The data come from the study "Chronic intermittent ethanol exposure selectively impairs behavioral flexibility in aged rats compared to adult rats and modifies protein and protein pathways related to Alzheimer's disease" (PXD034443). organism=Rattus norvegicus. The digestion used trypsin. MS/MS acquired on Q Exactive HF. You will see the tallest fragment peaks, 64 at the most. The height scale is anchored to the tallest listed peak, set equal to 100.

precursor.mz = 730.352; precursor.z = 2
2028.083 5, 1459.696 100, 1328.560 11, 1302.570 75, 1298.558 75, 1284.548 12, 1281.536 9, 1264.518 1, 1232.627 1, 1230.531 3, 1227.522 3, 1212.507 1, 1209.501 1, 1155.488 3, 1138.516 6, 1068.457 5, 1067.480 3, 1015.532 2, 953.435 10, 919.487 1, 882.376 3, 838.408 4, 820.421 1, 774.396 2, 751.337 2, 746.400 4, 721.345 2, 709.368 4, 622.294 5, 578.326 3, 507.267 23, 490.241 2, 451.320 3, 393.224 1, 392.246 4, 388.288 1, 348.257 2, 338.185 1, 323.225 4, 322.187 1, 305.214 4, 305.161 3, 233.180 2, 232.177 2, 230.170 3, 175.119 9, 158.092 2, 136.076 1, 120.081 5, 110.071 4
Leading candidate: (tmtpro)-SWMEDNAFR
Reliability: high, 99%
Modified residues: a TMTpro tag on the N-terminus
Intensity explained: 46%
Bond coverage: 8 of 8
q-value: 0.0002
Species: Rattus norvegicus
Measured neutral mass: 1458.689 Da
Order taken from the database: none
Ion assignments:
175.119  y1
322.187  y2
393.224  y3
507.267  y4
622.294  y5
751.337  y6
882.376  y7
1068.457  y8
392.246  b1
578.326  b2
709.368  b3
838.408  b4
953.435  b5
1067.480  b6
1138.516  b7
158.092  y1-NH3
305.161  y2-NH3
490.241  y4-NH3
721.345  p-H2O++
1459.696  p
120.081  imm F
305.214  intact tag